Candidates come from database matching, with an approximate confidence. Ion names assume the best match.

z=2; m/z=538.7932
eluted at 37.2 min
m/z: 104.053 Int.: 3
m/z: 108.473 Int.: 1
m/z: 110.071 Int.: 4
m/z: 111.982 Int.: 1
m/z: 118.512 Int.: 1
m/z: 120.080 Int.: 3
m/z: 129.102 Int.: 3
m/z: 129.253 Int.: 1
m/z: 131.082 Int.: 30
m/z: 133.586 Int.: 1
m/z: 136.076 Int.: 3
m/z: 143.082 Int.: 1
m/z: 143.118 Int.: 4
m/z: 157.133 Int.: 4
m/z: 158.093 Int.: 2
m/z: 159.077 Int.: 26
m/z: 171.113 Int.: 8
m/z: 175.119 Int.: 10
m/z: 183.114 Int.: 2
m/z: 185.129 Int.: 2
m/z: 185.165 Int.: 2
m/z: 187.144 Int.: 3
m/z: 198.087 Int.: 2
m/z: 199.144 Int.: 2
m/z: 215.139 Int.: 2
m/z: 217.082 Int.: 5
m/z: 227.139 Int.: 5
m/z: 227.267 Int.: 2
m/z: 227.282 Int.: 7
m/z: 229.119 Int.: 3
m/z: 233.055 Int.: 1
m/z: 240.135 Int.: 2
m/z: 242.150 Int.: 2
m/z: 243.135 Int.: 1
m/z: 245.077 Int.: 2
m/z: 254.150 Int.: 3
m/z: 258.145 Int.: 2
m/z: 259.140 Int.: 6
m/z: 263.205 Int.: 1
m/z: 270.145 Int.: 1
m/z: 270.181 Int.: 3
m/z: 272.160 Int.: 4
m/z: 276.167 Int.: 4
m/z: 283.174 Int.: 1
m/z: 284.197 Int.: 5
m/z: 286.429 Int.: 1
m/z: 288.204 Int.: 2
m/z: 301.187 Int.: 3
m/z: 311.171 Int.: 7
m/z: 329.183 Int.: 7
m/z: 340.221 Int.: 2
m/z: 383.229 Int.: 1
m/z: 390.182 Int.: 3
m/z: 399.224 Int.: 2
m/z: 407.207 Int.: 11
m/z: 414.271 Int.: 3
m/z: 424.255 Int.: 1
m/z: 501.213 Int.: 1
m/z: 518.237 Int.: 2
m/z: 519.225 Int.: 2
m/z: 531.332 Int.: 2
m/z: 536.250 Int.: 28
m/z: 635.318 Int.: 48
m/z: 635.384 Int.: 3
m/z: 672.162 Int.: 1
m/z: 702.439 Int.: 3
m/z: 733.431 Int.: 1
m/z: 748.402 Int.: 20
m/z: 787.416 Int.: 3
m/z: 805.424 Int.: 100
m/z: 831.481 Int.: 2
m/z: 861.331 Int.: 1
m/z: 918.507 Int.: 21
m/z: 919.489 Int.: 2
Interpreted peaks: {"y7": 805.424, "y5": 635.318, "a2": 131.082, "y4": 536.250, "b2": 159.077, "y8": 918.507, "y6": 748.402, "y3": 407.207, "y1": 175.119, "int. LG": 171.113, "b4": 329.183, "b4-H2O": 311.171, "y2-NH3": 259.140, "int. LGL": 284.197, "int. AL-CO": 157.133, "y2": 276.167, "b3": 272.160, "int. LG-CO": 143.118, "int. VE": 229.119, "b3-H2O": 254.150, "y3-NH3": 390.182, "imm. M": 104.053, "a4": 301.187, "int. GLV": 270.181, "y7-H2O": 787.416, "int. AL": 185.129, "int. GLVE": 399.224, "y4-NH3": 519.225, "int. ALG": 242.150, "y4-H2O": 518.237, "y1-NH3": 158.093, "b5-H2O": 424.255}
Likeliest peptide: SALGLVEMTR, firm
Modifications: none
Intensity explained: 81%
Backbone bonds with an ion: 8 of 9
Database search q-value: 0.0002
Specificity: one end was not made by the enzyme
Order not fixed by the main ion series: S1-A2

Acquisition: Proteins were proteolysed with trypsin. Peptides were fragmented with HCD.